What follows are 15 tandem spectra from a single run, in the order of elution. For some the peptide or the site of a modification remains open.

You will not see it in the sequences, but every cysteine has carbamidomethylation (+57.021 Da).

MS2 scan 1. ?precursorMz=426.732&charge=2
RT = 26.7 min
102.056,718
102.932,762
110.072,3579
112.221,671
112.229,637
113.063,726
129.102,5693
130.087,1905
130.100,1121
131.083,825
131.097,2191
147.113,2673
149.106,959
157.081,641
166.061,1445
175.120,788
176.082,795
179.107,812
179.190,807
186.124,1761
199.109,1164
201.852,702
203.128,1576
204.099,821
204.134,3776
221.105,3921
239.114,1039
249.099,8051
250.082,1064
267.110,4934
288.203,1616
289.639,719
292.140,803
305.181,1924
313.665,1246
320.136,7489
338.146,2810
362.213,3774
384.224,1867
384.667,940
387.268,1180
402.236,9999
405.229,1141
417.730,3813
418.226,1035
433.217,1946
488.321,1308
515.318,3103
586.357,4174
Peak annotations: 147.113 (y1) | 204.134 (y2) | 305.181 (y3) | 402.236 (y4) | 515.318 (y5) | 586.357 (y6) | 362.213 (y7²⁺) | 267.110 (b2) | 338.146 (b3) | 129.102 (y1-H2O) | 130.087 (y1-NH3) | 186.124 (y2-H2O) | 384.224 (y4-H2O) | 249.099 (b2-H2O) | 320.136 (b3-H2O) | 433.217 (b4-H2O) | 102.056 (a1) | 239.114 (a2) | 417.730 (parent-H2O²⁺) | 418.226 (parent-NH3²⁺) | 199.109 (int. PT) | 110.072 (imm H)
Assignment: EHALPTGK [99%]
Explained intensity: 72% | Taxon: Physcomitrium patens

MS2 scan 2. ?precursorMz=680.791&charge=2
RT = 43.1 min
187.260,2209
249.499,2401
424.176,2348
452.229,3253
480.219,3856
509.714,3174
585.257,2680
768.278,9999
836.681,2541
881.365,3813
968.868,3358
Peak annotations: 768.278 (y6) | 881.365 (y7) | 509.714 (y8²⁺) | 480.219 (b5)
Assignment: GAVDHIGCSECR [90%]
Explained intensity: 53% | Taxon: Physcomitrium patens

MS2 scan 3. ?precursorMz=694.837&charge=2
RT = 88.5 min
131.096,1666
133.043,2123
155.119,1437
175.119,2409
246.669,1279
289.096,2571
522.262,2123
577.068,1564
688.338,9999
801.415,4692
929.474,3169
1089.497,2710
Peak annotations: 175.119 (y1) | 688.338 (y6) | 801.415 (y7) | 929.474 (y8) | 1089.497 (y9) | 289.096 (int. CQ) | 133.043 (imm C(cam))
Assignment: ADICQLGNDQVR [90%]
Explained intensity: 77% | Taxon: Physcomitrium patens

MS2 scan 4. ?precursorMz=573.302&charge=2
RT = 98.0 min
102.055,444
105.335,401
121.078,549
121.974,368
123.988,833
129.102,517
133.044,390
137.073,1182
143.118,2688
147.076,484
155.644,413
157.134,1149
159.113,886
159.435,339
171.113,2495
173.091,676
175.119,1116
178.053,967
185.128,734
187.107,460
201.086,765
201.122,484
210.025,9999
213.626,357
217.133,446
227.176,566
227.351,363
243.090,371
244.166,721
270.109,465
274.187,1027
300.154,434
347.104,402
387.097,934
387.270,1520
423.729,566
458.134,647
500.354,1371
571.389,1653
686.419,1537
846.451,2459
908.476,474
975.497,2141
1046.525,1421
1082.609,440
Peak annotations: 175.119 (y1) | 274.187 (y2) | 387.270 (y3) | 500.354 (y4) | 571.389 (y5) | 686.419 (y6) | 846.451 (y7) | 423.729 (y7²⁺) | 975.497 (y8) | 1046.525 (y9) | 171.113 (b2) | 300.154 (b3) | 143.118 (a2) | 157.134 (int. AL-CO) | 173.091 (int. AE-CO) | 185.128 (int. AL) | 201.086 (int. AE) | 227.176 (int. LI) | 347.104 (int. CDA) | 102.055 (imm E) | 133.044 (imm C(cam))
Assignment: VAECDALIVR [99%]
Explained intensity: 53% | Taxon: Physcomitrium patens

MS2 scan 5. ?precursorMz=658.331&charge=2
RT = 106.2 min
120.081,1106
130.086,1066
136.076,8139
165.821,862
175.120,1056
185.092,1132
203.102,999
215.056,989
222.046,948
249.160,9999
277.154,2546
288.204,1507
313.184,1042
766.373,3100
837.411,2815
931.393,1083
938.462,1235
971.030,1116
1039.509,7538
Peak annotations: 175.120 (y1) | 288.204 (y2) | 766.373 (y6) | 837.411 (y7) | 938.462 (y8) | 1039.509 (y9) | 277.154 (b2) | 249.160 (a2) | 185.092 (int. TT-H2O) | 203.102 (int. TT) | 136.076 (imm Y)
Assignment: YITTAGEYELR [99%]
Explained intensity: 83%

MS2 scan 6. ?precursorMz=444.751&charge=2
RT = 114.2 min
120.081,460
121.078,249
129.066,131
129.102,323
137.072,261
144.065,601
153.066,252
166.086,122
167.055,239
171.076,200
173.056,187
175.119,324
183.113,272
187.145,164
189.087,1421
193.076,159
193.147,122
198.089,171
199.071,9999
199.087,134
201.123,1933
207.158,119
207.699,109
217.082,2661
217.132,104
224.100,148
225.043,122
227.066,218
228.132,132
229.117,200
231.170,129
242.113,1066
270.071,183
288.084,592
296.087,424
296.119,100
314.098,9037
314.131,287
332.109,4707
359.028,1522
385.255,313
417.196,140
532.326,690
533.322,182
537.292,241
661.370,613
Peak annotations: 175.119 (y1) | 385.255 (y3) | 532.326 (y4) | 661.370 (y5) | 129.066 (b2) | 228.132 (b3) | 120.081 (imm F)
Assignment: AGVEFPLR [90%]
Explained intensity: 6% | Taxon: Physcomitrium patens

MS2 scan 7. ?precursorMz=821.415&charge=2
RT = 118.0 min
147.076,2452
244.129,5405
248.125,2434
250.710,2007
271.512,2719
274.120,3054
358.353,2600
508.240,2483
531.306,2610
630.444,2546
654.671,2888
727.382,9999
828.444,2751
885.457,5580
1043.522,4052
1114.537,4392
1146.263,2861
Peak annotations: 727.382 (y9) | 828.444 (y10) | 885.457 (y11) | 1043.522 (y13)
Assignment: DVIAEASAGTPGGGGLGGR [60%] or other [40%]

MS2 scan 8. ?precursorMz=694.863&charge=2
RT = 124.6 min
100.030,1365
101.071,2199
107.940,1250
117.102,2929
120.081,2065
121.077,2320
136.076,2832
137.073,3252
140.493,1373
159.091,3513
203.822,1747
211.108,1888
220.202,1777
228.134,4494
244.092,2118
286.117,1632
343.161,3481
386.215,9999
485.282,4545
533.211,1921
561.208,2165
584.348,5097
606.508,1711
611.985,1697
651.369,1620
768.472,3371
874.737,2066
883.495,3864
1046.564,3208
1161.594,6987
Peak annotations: 386.215 (y4) | 485.282 (y5) | 584.348 (y6) | 768.472 (y8) | 883.495 (y9) | 1046.564 (y10) | 1161.594 (y11) | 228.134 (b2) | 343.161 (b3) | 211.108 (b2-NH3) | 244.092 (int. QD) | 101.071 (imm Q) | 136.076 (imm Y)
Assignment: VQDYDALVVPGGR [99%]
Explained intensity: 61% | Taxon: Physcomitrium patens

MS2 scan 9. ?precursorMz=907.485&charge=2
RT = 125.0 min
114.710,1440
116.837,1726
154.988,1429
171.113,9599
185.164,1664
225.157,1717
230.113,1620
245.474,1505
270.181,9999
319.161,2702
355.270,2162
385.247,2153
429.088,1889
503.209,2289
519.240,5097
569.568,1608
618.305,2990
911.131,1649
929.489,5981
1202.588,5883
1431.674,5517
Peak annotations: 319.161 (y3) | 519.240 (y5) | 618.305 (y6) | 929.489 (y9) | 1202.588 (y12) | 171.113 (b2) | 270.181 (b3) | 230.113 (int. TQ) | 385.247 (int. AVIT)
Assignment: VAVITQGTDPTIVAEDGK [90%]
Explained intensity: 65% | Taxon: Physcomitrium patens

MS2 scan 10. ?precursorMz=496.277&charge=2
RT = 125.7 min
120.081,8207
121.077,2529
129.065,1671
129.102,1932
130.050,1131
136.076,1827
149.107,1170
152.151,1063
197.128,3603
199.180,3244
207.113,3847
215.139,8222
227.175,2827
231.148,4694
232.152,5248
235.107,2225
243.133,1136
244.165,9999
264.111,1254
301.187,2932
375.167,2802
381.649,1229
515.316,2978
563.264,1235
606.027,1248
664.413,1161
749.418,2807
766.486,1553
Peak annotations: 244.165 (y2) | 515.316 (y5) | 749.418 (y7) | 243.133 (b2) | 129.102 (y1-H2O) | 215.139 (a2) | 120.081 (imm F)
Assignment: EISFSALPK [90%]
Explained intensity: 42% | Taxon: Physcomitrium patens

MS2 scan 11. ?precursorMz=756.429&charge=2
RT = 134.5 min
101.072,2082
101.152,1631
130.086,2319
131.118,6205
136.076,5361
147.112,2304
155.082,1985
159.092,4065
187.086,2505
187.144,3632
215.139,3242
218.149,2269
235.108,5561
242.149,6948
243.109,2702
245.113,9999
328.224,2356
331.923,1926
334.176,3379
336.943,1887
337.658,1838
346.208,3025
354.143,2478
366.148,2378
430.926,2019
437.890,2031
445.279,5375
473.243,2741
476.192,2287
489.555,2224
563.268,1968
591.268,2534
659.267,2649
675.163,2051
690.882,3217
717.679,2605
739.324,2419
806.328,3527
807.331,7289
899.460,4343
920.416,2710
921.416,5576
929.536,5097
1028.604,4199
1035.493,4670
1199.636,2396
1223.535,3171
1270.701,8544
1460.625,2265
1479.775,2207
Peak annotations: 147.112 (y1) | 218.149 (y2) | 346.208 (y3) | 445.279 (y4) | 929.536 (y8) | 1028.604 (y9) | 1270.701 (y12) | 242.149 (b2) | 130.086 (y1-NH3) | 690.882 (y13-H2O²⁺) | 243.109 (int. QGG) | 101.072 (imm Q)
Assignment: IQGGQVEELIVQAK [99%]
Explained intensity: 28% | Taxon: Physcomitrium patens

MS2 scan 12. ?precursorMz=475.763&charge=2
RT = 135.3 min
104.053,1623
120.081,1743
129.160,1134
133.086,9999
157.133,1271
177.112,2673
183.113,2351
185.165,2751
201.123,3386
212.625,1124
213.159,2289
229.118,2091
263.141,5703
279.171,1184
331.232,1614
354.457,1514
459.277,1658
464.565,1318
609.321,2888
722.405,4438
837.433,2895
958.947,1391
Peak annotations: 331.232 (y3) | 609.321 (y5) | 722.405 (y6) | 837.433 (y7) | 229.118 (b2) | 201.123 (a2)
Assignment: LDIYDAIK [99%]
Explained intensity: 30%

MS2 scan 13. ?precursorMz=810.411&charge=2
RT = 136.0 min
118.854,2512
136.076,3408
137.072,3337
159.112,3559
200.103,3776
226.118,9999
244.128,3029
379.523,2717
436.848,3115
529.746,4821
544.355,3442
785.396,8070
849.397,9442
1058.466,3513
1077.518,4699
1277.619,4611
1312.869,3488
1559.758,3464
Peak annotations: 849.397 (y7) | 1077.518 (y9) | 1277.619 (y11) | 244.128 (b3) | 785.396 (y7-CH4SO) | 226.118 (b3-H2O)
Assignment: VGSVSIDLPAMM[+15.9949]QQK [50%] or VGSVSIDLPAM[+15.9949]MQQK [35%]
Taxon: Physcomitrium patens

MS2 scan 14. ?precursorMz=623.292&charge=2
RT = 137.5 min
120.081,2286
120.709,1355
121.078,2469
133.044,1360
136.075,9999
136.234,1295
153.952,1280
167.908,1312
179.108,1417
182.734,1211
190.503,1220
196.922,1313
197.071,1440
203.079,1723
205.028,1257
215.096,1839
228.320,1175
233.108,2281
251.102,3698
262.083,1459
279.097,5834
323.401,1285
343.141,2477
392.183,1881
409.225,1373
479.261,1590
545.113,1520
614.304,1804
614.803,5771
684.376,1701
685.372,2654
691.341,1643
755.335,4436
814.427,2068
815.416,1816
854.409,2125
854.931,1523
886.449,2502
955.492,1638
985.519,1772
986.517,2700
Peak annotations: 479.261 (y5) | 755.335 (y7) | 854.409 (y8) | 279.097 (b2) | 392.183 (b3) | 691.341 (y7-CH4SO) | 251.102 (a2) | 120.081 (imm F) | 136.075 (imm Y)
Assignment: YDLVM[+15.9949]EAFGGK [90%]
Explained intensity: 37% | Taxon: Physcomitrium patens

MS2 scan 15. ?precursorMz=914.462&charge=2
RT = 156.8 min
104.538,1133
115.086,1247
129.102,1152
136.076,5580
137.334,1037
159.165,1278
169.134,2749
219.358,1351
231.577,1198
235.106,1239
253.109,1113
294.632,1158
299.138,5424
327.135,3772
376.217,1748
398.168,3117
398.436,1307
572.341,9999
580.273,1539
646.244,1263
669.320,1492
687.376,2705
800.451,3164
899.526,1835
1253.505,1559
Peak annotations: 376.217 (y3) | 572.341 (y5) | 687.376 (y6) | 800.451 (y7) | 899.526 (y8) | 327.135 (b2) | 398.168 (b3) | 129.102 (y1-H2O) | 299.138 (a2) | 235.106 (int. YA) | 136.076 (imm Y)
Assignment: YYAAESMLVLDPVTQK [90%]
Explained intensity: 67% | Taxon: Physcomitrium patens

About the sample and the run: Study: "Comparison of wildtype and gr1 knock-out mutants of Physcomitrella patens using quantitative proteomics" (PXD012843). Species: Physcomitrium patens. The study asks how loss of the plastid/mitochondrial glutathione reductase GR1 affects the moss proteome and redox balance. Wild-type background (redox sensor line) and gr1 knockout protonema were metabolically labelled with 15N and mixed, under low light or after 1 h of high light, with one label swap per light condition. 15N metabolic labelling of protonema, mill homogenisation, SDS extraction, FASP tryptic digestion; nanoLC C18 50 cm gradient on Q Exactive Plus, positive mode, top-12 HCD data-dependent acquisition. Recorded for this sample: material: protonema; treatment: high light; time: 1 h; mixed genotypes: wild type background (plastid roGFP2 sensor line) and gr1 knockout. Protein cleavage by trypsin. The fragmentation method was HCD.